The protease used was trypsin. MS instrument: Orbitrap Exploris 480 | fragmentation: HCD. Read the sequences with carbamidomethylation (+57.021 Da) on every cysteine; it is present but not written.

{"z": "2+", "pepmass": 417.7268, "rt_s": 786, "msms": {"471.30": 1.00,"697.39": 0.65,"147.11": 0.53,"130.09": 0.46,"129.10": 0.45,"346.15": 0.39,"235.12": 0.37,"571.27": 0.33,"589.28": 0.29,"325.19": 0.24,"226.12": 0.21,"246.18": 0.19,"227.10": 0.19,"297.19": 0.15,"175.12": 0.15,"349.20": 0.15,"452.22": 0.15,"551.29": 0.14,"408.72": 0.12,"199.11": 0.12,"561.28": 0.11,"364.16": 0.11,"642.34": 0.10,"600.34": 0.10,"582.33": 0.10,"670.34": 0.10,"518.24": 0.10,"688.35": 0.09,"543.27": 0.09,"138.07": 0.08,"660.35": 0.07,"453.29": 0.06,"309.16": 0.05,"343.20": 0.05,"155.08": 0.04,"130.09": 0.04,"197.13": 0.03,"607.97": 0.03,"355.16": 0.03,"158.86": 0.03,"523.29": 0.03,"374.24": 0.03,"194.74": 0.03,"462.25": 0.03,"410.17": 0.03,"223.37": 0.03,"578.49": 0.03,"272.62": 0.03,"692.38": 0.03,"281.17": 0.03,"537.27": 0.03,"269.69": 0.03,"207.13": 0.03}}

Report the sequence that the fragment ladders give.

The neutral mass of the precursor (m/z 417.7268, 2+) is 833.439 Da.

y ions read from the C-terminal end; the starting point is water plus a proton (19.018):
y1 147.11: +128.09 = K
y2 246.18: +99.07 = V
y ion 374.24: +128.06 = a gap (could be Q, or A + G, in either order)
y ion 471.30: +97.06 = P
y ion 600.34: +129.04 = E
y ion 697.39: +97.05 = P
Taking the last y ion from MH+ leaves 137.06 = H

b ions, from the N-terminus, starting at a proton (1.007):
b2 235.12: +234.11 = a gap (could be A + Y, or F + S, or H + P, in either order)
b3 364.16: +129.04 = E
b5 518.24: +154.08 = a gap (could be G + P, in either order)
b6 589.28: +71.04 = A
b7 688.35: +99.07 = V
Mass difference, last b ion to MH+ minus H2O: 128.09 = K

Given the precursor mass, the b ion at 518.24 and the y ion at 374.24 break bonds that are 57.03 apart: G

The assignment is HPEPGAVK, and calculation gives its mass as 833.440 Da.

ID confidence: high, 99%
Ion assignments: y1-H2O (129.10), y1-NH3 (130.09), y1 (147.11), int PG (155.08), int PE-CO (199.11), a2 (207.13), int PGA (226.12), int PE (227.10), b2 (235.12), y2 (246.18), int PGAV (325.19), b3-H2O (346.15), y7^2 (349.20), int EPGA (355.16), b3 (364.16), y4 (374.24), parent-H2O^2 (408.72), int PEPGA (452.22), y5 (471.30), b5 (518.24), int PEPGAV (551.29), a6 (561.28), b6-H2O (571.27), y6-H2O (582.33), b6 (589.28), y6 (600.34), a7 (660.35), b7-H2O (670.34), b7 (688.35), y7 (697.39)